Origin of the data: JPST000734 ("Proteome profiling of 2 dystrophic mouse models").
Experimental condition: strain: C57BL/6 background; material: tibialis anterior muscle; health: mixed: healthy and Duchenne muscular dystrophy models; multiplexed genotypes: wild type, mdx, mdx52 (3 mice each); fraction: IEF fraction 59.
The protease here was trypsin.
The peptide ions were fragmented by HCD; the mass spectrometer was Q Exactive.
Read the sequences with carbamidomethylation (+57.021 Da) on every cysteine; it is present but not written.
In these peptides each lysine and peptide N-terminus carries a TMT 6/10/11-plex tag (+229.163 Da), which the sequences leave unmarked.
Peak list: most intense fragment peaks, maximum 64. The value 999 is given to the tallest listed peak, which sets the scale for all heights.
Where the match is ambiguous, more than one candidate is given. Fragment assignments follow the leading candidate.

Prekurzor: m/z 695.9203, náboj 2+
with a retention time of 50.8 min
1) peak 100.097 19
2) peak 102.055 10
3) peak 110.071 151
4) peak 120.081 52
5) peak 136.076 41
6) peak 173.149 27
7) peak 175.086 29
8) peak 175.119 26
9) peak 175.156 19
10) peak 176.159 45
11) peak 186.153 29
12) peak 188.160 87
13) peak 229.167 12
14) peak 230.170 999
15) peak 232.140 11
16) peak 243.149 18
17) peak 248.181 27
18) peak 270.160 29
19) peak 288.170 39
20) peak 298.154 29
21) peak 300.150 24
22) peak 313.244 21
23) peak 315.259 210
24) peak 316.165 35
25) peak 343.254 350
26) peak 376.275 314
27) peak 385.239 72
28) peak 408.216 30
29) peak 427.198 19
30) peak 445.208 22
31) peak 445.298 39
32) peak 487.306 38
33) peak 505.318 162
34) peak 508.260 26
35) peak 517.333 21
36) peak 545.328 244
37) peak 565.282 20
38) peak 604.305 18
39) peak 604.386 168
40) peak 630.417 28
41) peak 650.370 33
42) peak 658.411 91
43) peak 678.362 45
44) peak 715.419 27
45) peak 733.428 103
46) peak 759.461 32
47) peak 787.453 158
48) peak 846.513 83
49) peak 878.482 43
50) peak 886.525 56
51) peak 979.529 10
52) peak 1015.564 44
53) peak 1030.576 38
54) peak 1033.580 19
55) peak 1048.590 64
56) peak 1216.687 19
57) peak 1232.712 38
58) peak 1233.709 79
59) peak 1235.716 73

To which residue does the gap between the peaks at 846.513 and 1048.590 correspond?
Between the peaks lies a gap of 202.077, matching tryptophan (W) with oxidation, for which the residue mass is 202.074.

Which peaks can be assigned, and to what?
102.06 → Imm-E
230.17 → cleaved tag
288.17 → int(W(+15.99)L-CO)
315.26 → a1
316.17 → int(W(+15.99)L)
343.25 → b1
376.28 → y1
427.20 → int(W(+15.99)LE-H2O)
445.21 → int(W(+15.99)LE)
487.31 → y2-H2O
505.32 → y2
517.33 → a2
545.33 → b2
604.39 → y3
630.42 → a3
658.41 → b3
715.42 → y4-H2O
733.43 → y4
759.46 → a4
787.45 → b4
846.51 → y5
886.53 → b5
1015.56 → b6
1030.58 → y6-H2O
1048.59 → y6

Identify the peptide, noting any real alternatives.
LW(+15.99)LEVEK
Est. probability: 0.90
Not ruled out: none in contention

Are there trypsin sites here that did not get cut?
Missed sites: 0.